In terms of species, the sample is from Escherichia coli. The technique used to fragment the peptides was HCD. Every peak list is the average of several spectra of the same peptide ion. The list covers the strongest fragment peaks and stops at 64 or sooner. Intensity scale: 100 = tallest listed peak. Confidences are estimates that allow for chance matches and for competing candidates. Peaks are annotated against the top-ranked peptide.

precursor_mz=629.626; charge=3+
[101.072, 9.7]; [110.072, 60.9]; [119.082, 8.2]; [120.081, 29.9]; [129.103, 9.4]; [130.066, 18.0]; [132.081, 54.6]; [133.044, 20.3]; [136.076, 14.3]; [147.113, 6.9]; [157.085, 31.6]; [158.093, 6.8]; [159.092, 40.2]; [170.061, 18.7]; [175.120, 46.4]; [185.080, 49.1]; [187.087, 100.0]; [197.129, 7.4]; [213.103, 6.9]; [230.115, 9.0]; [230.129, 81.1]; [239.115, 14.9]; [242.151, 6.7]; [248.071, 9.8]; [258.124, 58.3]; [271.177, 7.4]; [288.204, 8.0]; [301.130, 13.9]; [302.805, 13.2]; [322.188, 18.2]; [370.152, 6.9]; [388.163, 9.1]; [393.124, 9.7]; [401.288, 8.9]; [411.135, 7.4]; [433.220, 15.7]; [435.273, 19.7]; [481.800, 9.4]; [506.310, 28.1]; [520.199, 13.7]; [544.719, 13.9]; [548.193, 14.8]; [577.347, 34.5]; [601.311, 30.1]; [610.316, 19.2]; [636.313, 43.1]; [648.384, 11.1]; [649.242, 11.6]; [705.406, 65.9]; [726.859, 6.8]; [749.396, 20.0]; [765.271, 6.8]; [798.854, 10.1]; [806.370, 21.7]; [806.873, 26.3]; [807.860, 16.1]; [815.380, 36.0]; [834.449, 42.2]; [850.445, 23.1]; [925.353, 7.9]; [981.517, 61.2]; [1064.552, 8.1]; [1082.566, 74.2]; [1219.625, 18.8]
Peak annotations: 175.12 is y1; 288.20 is y2; 435.27 is y3; 506.31 is y4; 577.35 is y5; 648.38 is y6; 705.41 is y7; 834.45 is y8; 981.52 is y9; 1082.57 is y10; 1219.63 is y11; 610.32 is y11++; 815.38 is y14++; 258.12 is b2; 158.09 is y1-NH3; 271.18 is y2-NH3; 1064.55 is y10-H2O; 601.31 is y11-H2O++; 806.37 is y14-H2O++; 806.87 is y14-NH3++; 230.13 is a2; 239.12 is internal HT; 248.07 is internal C(cam)S; 301.13 is internal YH; 370.15 is internal SYH-H2O; 388.16 is internal SYH; 393.12 is internal C(cam)SY-H2O; 411.14 is internal C(cam)SY; 548.19 is internal C(cam)SYH; 110.07 is H immonium; 120.08 is F immonium; 133.04 is C(cam) immonium; 136.08 is Y immonium; 159.09 is W immonium
Putative peptide: AWC(cam)SYHTFEGAAAFLR (99%)
Theoretical neutral mass: 1885.8570 Da | Cleavages seen: 12 of 15 | Species: Escherichia coli